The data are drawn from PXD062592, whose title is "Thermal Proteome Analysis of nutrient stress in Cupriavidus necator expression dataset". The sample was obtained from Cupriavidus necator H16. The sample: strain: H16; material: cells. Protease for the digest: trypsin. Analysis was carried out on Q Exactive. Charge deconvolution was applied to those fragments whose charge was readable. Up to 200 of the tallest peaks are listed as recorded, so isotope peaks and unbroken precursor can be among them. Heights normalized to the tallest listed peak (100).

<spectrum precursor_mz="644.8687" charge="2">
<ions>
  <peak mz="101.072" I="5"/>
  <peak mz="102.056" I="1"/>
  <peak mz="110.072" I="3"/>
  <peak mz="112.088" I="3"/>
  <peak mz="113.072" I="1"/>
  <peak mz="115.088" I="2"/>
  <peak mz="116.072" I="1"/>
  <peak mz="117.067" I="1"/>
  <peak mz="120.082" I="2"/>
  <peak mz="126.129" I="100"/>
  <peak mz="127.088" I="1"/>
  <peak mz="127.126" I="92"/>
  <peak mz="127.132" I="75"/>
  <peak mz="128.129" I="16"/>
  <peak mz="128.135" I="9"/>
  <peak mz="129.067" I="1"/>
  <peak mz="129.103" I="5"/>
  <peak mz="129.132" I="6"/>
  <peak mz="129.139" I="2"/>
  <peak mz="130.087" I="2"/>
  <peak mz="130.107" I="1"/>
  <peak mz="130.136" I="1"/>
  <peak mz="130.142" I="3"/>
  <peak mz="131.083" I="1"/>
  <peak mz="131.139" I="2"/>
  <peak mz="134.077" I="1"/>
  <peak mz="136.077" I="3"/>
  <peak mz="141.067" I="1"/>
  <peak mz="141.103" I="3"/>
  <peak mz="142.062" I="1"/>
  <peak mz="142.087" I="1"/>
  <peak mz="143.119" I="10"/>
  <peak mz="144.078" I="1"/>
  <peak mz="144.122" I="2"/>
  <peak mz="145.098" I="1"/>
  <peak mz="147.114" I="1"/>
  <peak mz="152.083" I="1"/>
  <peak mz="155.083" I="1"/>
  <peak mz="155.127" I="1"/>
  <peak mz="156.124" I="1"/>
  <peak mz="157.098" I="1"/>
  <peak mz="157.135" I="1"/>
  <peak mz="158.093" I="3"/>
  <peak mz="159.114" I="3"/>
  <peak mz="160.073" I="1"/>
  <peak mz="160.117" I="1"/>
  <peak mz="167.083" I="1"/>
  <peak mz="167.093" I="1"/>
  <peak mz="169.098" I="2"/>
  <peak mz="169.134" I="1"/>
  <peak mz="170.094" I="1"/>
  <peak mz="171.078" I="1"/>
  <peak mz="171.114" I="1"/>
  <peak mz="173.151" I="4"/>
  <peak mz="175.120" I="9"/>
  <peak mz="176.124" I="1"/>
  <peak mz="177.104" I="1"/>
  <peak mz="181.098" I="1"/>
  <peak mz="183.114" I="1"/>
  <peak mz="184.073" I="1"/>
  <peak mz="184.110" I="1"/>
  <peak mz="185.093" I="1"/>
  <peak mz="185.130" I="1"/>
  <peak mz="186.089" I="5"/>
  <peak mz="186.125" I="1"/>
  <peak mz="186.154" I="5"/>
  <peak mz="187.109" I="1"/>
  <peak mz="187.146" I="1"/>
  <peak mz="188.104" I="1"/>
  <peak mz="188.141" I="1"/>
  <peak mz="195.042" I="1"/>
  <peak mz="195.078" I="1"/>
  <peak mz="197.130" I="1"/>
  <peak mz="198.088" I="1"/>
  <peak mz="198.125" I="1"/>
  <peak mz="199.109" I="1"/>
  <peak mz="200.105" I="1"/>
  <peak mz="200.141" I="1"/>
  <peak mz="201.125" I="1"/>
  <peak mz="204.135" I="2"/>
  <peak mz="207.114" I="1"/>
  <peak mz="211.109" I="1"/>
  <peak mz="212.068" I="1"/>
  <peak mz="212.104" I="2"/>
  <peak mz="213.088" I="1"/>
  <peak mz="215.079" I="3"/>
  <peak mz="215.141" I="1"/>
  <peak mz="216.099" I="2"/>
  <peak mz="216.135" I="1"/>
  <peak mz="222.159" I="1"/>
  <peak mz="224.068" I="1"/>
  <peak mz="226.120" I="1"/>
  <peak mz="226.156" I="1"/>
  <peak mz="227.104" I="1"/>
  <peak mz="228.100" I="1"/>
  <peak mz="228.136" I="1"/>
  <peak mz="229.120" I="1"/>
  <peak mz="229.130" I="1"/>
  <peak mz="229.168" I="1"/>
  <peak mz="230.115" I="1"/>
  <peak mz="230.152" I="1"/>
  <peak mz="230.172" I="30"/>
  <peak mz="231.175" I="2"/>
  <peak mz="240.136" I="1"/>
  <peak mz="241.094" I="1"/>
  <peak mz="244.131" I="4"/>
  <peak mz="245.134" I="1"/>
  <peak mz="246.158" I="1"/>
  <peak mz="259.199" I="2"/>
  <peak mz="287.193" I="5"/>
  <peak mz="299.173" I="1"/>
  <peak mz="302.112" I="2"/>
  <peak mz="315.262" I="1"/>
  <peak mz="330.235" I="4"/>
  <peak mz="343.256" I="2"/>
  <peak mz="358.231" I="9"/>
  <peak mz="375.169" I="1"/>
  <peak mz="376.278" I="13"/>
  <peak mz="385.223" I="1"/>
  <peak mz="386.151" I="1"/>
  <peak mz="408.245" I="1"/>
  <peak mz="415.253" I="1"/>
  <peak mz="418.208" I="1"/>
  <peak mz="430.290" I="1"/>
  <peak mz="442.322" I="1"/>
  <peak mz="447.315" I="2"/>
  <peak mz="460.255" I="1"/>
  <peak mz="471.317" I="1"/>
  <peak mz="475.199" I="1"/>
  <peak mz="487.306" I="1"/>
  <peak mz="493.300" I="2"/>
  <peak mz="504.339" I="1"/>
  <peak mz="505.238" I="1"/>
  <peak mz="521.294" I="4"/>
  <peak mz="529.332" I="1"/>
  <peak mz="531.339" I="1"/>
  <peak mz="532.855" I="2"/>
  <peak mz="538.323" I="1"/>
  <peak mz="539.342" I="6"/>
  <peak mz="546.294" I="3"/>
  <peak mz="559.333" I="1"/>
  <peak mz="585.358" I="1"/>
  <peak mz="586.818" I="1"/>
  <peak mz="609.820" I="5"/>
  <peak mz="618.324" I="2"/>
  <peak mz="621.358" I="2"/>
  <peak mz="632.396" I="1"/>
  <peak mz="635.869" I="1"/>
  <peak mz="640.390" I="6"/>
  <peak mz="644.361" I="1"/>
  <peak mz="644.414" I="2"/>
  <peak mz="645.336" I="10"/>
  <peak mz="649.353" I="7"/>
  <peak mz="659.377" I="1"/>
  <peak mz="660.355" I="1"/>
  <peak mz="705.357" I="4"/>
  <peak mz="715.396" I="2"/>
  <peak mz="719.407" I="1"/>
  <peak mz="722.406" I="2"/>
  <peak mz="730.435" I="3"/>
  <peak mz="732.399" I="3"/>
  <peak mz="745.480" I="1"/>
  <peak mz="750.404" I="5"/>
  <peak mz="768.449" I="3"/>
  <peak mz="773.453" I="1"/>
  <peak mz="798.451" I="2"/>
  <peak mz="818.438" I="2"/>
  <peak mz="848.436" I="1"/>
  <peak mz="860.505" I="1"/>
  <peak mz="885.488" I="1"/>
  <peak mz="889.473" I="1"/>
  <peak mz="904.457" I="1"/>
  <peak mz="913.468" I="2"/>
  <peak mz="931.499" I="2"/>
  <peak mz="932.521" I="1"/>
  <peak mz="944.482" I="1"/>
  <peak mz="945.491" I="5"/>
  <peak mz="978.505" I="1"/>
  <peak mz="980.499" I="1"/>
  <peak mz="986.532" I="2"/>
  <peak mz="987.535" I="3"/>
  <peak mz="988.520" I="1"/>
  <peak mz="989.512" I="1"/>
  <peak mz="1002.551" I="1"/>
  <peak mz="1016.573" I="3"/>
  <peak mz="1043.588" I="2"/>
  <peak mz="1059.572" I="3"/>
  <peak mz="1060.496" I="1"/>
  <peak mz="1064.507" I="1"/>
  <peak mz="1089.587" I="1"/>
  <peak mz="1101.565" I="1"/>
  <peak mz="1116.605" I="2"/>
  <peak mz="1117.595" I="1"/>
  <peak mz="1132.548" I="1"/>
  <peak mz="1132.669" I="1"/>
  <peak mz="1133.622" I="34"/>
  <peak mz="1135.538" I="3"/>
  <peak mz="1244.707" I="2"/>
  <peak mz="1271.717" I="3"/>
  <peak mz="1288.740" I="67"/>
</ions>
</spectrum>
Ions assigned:
ion	m/z
y1	376.28
y2	539.34
y3	640.39
y4	768.45
y6	1002.55
b1	287.19
b2	358.23
b3	521.29
b4	649.35
b5	750.40
b6	913.47
a1	259.20
a2	330.24
a3	493.30
a4	621.36
a5	722.41
precursor-18(2+)	635.87
precursor	1288.74
Q immonium	101.07
Y immonium	136.08
whole tag	230.17
tag reporter	126.13
tag reporter	127.13
tag reporter	127.13
tag reporter	128.13
tag reporter	128.14
tag reporter	129.13
tag reporter	129.14
tag reporter	130.14
tag reporter	130.14
tag reporter	131.14
whole tag M+1	231.18
Top hit: [TMT6plex]-GAYQTYK[TMT6plex] - confident, 98%
Modifications: a TMT 6/10/11-plex tag on the N-terminus and a TMT 6/10/11-plex tag on K7
Elemental formula: C54[13C]8H95N11[15N]2O16
Theoretical neutral mass: 1287.7229 Da
Bonds covered: 6 of 6
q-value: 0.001
Protein match: Glutamate synthase [NADPH] large chain (gltB1, Q0K672)
Species: Cupriavidus necator
Precursor neutral mass: 1287.723 Da
Order taken from the database: none